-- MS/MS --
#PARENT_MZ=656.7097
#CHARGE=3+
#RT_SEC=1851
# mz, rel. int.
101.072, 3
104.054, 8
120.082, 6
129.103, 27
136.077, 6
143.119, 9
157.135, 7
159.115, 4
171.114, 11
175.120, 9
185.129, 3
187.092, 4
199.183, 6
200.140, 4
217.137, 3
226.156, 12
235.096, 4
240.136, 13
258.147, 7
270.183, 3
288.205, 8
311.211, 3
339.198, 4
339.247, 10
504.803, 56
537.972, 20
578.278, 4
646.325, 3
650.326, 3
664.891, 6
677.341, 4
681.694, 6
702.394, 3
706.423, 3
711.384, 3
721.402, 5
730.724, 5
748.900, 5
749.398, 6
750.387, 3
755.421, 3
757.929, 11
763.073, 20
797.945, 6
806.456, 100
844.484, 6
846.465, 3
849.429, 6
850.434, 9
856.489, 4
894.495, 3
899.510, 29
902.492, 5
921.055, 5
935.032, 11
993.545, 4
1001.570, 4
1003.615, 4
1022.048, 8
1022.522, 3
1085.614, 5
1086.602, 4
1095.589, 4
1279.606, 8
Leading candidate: VASVPWEVTELLRQKGR (confidence 90%)
Modified residues: none
Intensity explained: 37%
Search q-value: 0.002
Source protein: Succinate--CoA ligase [ADP-forming] subunit alpha (sucD, A0A8S0VX09)
Organism: Acididesulfobacillus acetoxydans
Measured neutral mass: 1967.107 Da
Residues the ladder does not order: E7-G16
Peak labels:
806.46: y13++
899.51: y15++
240.14: b3-H2O
171.11: b2
935.03: y16++
757.93: y12++
143.12: a2
175.12: y1
258.15: b3
797.95: y13-NH3++
664.89: y11++
101.07: Imm-Q

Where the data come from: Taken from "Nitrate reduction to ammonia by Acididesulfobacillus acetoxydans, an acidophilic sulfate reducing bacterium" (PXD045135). The biological source of the sample is Acididesulfobacillus acetoxydans. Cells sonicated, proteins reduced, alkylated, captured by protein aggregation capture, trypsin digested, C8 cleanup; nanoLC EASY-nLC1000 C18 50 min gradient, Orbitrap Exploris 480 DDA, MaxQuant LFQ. Sample details: strain: DSM 29876; material: cells; medium: anoxic basal medium with glycerol and yeast extract; time: mid-exponential phase; treatment: sulfate as electron acceptor (20 mM sulfate). The proteins underwent trypsin digestion. Precursors were fragmented using HCD; instrument: Orbitrap Exploris 480.